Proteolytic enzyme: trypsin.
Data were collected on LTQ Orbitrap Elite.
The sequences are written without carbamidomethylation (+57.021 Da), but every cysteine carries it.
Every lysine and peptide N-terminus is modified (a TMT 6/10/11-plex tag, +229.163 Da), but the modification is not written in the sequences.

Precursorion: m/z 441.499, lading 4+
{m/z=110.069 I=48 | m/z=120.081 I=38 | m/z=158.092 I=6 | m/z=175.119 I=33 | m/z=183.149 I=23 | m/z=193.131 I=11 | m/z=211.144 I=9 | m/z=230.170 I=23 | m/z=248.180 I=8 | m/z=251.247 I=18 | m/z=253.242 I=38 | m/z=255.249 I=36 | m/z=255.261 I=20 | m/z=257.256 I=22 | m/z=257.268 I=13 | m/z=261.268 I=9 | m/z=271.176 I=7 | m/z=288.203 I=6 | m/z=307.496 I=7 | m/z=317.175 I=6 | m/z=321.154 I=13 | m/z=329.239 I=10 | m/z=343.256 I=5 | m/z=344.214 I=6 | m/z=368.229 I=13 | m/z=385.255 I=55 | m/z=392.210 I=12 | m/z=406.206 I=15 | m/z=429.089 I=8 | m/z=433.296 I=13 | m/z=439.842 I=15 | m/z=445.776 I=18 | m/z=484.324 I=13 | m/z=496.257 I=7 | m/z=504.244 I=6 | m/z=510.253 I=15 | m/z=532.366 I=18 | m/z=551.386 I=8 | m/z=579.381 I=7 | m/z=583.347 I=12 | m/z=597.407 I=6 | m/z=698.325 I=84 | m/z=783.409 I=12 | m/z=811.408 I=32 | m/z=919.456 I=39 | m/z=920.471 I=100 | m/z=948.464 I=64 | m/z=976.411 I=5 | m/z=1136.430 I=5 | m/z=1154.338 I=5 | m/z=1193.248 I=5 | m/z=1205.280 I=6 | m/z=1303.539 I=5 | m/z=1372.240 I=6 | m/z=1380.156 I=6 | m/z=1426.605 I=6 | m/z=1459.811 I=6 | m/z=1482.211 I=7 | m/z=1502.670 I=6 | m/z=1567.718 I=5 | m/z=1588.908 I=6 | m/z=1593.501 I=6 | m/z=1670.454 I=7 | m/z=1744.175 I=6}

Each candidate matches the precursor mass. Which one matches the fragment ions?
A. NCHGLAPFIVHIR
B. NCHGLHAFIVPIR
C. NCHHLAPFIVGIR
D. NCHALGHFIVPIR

Option B.

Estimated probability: 99%
Interpreted peaks:
- imm(H), 110.069
- imm(F), 120.081
- y1-NH3+, 158.092
- y1+, 175.119
- int PI-CO, 183.149
- y3++, 193.131
- int PI, 211.144
- tag ion, 230.170
- y2-NH3+, 271.176
- y2+, 288.203
- b3++, 321.154
- b1+, 344.214
- y3-NH3+, 368.229
- y3+, 385.255
- b5++, 406.206
- y4+, 484.324
- b2+, 504.244
- b7++, 510.253
- y5+, 597.407
- b4+, 698.325
- a5+, 783.409
- b5+, 811.408
- a6+, 920.471
- b6+, 948.464